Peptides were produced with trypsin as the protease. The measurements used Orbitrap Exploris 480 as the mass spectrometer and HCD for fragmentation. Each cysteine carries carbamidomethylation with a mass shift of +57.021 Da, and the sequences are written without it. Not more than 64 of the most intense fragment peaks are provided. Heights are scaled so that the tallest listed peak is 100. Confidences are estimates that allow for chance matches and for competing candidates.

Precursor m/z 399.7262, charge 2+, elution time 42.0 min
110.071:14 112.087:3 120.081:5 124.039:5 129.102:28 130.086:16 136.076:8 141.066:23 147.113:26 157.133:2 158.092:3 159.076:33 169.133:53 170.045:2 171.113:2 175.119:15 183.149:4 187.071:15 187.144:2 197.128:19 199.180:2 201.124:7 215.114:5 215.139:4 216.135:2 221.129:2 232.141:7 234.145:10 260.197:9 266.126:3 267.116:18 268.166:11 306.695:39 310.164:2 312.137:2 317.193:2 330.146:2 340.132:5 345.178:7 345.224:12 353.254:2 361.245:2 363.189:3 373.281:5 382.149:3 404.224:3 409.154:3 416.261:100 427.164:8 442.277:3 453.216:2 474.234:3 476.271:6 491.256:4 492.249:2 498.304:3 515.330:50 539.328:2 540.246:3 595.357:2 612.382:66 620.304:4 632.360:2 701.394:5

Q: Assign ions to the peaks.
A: 112.087 [immonium R-NH3], 158.092 [y1-NH3], 159.076 [a2], 169.133 [int. PV-CO], 171.113 [int. VA], 175.119 [y1], 187.071 [b2], 197.128 [int. PV], 215.114 [y2-NH3], 232.141 [y2], 268.166 [int. PVA], 306.695 [y6^2], 345.224 [y3], 416.261 [y4], 498.304 [y5-NH3], 515.330 [y5], 595.357 [y6-NH3], 612.382 [y6]

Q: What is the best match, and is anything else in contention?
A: GEPVAIGR
How sure: 0.99
Probable second peptide in the scan: KFESAGVIESK, charge 3, m/z 398.88; its peaks: 147.113 [y1], 234.145 [y2], 363.189 [y3], 476.271 [y4], 620.304 [b6], 632.360 [y6]